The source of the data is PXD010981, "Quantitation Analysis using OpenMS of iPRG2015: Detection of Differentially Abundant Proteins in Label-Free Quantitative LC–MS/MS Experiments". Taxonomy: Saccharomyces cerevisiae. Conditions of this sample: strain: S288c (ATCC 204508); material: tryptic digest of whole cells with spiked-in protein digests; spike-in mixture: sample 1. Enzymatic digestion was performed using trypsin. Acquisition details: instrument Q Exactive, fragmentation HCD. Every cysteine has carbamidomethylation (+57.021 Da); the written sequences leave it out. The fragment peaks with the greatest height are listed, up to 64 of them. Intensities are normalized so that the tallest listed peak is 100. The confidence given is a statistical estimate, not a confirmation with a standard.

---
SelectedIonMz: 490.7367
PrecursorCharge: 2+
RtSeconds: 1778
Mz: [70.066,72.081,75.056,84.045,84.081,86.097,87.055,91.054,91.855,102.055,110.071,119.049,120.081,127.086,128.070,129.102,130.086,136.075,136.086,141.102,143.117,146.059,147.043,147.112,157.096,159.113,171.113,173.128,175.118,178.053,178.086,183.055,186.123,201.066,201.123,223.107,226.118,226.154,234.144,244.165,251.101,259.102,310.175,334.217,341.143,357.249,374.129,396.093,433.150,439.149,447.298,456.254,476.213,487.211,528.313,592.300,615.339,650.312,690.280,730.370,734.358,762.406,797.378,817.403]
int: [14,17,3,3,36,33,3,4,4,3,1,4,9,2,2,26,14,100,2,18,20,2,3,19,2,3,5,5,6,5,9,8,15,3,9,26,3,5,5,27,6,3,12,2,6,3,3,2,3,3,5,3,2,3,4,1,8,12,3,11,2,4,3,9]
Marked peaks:
y1: 147.11
y2: 244.17
y3: 357.25
y5: 528.31
y6: 615.34
y7: 730.37
y8: 817.40
b2: 251.10
y1-H2O: 129.10
y1-NH3: 130.09
y2-H2O: 226.15
a2: 223.11
internal SGN: 259.10
internal DSGN: 374.13
imm P: 70.07
imm K-NH3: 84.08
imm L/I: 86.10
imm N: 87.06
imm Y: 136.08
Peptide matches:
#1 YSDSGNLPK [0.99]
Molecular formula: C42H65N11O16
Monoisotopic mass: 979.4611 Da
Mass error: -2.3 ppm
Explained intensity: 59%
Backbone bonds with an ion: 7 of 8
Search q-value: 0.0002
Source protein: N-terminal acetyltransferase B complex subunit MDM20 (MDM20, Q12387)
Taxon: Saccharomyces cerevisiae